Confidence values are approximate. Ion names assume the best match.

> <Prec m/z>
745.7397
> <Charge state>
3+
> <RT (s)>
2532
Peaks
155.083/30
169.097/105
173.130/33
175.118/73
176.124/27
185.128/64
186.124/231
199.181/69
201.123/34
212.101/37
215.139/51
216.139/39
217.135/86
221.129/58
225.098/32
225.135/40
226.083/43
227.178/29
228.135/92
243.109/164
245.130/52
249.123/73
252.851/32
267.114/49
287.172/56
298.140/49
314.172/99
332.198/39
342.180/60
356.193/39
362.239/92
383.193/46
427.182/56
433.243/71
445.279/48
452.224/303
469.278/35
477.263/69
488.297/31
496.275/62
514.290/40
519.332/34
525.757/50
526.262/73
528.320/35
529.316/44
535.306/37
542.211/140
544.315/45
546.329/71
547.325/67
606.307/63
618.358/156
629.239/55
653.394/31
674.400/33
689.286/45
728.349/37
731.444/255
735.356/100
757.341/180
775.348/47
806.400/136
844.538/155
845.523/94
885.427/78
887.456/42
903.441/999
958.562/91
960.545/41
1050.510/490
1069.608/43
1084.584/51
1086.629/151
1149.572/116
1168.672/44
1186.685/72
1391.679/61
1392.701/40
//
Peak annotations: y3 362.239, y4 477.263, y5 606.307, y6 735.356, y7 806.400, y8 903.441, y8++ 452.224, y9 1050.510, y9++ 525.757, y10 1149.572, y12 1391.679, b2 186.124, b3 287.172, b5 547.325, b6 618.358, b7 731.444, b8 844.538, b9 958.562, b10 1086.629, y8-H2O 885.427, b2-NH3 169.097, b5-H2O 529.316, b10-NH3 1069.608, b10-NH3++ 535.306, b11-NH3 1168.672, a5 519.332, int(LA) 185.128, int(FP-CO) 217.135, int(TF-CO) 221.129, int(IN) 228.135, int(NQ) 243.109, int(FP) 245.130, int(TF) 249.123, int(PAE) 298.140, int(FLA) 332.198, int(NQV) 342.180, int(INQ) 356.193, int(PAEE) 427.182, int(TFLA) 433.243, int(FLAL) 445.279, int(LINQ) 469.278, int(PAEED) 542.211, int(PAEEDS) 629.239
Peptide call: GKTFLALINQVFPAEEDSKK (prob. 99%)
Modified residues: none; Chemical formula: C102H163N25O31; Monoisotopic mass: 2234.1947 Da; Mass error: +1.2 ppm; Matched intensity: 74%; Protein match: Unconventional myosin-VI (MYO6, Q9UM54); Position in protein: 38-57; Taxon: Homo sapiens; Precursor neutral mass: 2234.197 Da; Stretches of unproven order: G1-K2, F4-L5, S18-K20

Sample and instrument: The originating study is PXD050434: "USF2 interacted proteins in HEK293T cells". This one is from Homo sapiens. Digest: trypsin. Run on Orbitrap Exploris 240, fragmented with HCD.